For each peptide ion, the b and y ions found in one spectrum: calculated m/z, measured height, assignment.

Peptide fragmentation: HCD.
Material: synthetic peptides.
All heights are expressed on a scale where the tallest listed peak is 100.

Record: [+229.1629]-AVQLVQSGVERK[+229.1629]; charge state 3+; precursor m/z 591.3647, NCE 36
266.692	47	y2^2+
301.207	57	b1
331.213	2	y3^2+
376.276	43	y1
380.748	4	y4^2+
400.276	45	b2
409.258	8	y5^2+
452.774	12	y6^2+
516.804	12	y7^2+
528.334	86	b3
532.377	8	y2
566.338	16	y8^2+
622.880	22	y9^2+
641.418	100	b4
661.419	4	y3
686.909	47	y10^2+
698.909	12	b11^2+
736.443	63	y11^2+
740.487	55	b5
817.509	10	y5
868.545	14	b6
904.541	22	y6
955.577	8	b7
1012.599	8	b8
1032.600	27	y7
1111.667	4	b9
1131.668	22	y8
1240.710	8	b10
1244.752	14	y9
1372.811	4	y10

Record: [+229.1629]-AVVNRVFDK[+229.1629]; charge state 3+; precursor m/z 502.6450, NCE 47
246.155	3	y2^2+
301.207	82	b1
376.276	73	y1
385.248	14	b5^2+
400.276	100	b2
434.782	2	b6^2+
447.274	1	y5^2+
491.303	27	y2
499.344	36	b3
553.830	2	y7^2+
565.830	8	b8^2+
603.364	2	y8^2+
613.387	15	b4
638.371	25	y3
737.440	8	y4

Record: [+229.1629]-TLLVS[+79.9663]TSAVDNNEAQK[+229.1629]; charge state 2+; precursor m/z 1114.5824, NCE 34
331.218	42	b1
376.276	100	y1
444.302	77	b2
504.334	28	y2
557.386	89	b3
575.371	31	y3
656.454	36	b4
704.414	6	y4
818.457	12	y5
932.500	38	y6
1047.527	23	y7
1082.570	6	b8
1146.595	6	y8
1217.632	7	y9
1304.664	8	y10
1405.712	7	y11

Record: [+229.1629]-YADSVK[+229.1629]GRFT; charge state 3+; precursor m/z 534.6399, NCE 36
120.066	4	y1
267.134	6	y2
393.234	14	b1
464.271	10	b2
468.795	3	y6^2+
480.257	6	y4
512.311	95	y7^2+
561.832	35	b6^2+
569.825	6	y8^2+
579.298	100	b3
590.342	15	b7^2+
605.343	15	y9^2+
666.330	28	b4
765.398	5	b5
837.514	3	y5
1209.679	3	y9

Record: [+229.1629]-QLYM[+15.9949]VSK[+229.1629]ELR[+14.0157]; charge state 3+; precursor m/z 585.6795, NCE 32
189.135	49	y1
302.219	100	y2
358.229	22	b1
394.763	6	y4^2+
431.261	2	y3
438.279	5	y5^2+
471.313	16	b2
487.813	6	y6^2+
561.331	4	y7^2+
634.376	11	b3
642.863	5	y8^2+
662.889	8	b7^2+
699.405	8	y9^2+
727.410	48	b8^2+
781.412	5	b4
783.952	14	b9^2+
875.551	2	y5

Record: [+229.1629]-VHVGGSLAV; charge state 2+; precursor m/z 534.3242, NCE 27
118.086	2	y1
189.123	9	y2
302.207	2	y3
311.697	1	b4^2+
340.208	6	b5^2+
383.724	55	b6^2+
440.266	70	b7^2+
466.298	6	b2
475.785	100	b8^2+
565.366	5	b3
622.387	2	b4
679.409	2	b5
766.441	5	b6
879.525	4	b7
950.562	2	b8